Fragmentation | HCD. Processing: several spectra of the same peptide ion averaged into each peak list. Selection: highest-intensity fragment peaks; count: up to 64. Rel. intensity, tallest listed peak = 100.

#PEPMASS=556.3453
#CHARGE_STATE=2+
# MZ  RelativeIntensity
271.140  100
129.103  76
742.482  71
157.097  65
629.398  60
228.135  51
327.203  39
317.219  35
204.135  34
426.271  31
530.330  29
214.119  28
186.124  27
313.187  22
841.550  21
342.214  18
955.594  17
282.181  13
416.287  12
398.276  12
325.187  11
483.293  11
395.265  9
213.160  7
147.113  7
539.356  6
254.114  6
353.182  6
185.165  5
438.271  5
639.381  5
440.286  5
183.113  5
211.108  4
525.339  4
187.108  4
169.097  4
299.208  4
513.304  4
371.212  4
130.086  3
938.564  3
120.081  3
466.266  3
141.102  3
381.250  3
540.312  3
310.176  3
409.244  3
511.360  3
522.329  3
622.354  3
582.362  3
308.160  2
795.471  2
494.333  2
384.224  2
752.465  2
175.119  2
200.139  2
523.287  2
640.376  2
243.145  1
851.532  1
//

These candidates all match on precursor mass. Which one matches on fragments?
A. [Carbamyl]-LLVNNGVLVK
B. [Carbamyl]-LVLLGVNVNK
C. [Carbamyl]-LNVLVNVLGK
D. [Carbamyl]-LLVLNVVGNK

(C)
The counts of b and y ions that match are 5 for A, 6 for B, 14 for C and 4 for D.

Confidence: 99%
Identified fragments:
147.113 y1+
204.135 y2+
317.219 y3+
416.287 y4+
530.330 y5+
629.398 y6+
742.482 y7+
841.550 y8+
955.594 y9+
157.097 b1+
271.140 b2+
483.293 b4+
582.362 b5+
795.471 b7+
130.086 y1-NH3+
186.124 y2-H2O+
187.108 y2-NH3+
299.208 y3-H2O+
398.276 y4-H2O+
513.304 y5-NH3+
938.564 y9-NH3+
254.114 b2-NH3+
353.182 b3-NH3+
466.266 b4-NH3+
129.103 a1+
243.145 a2+
342.214 a3+
185.165 int. VL-CO
213.160 int. VL
214.119 int. NV
313.187 int. VNV
327.203 int. NVL
384.224 int. NVLG
426.271 int. NVLV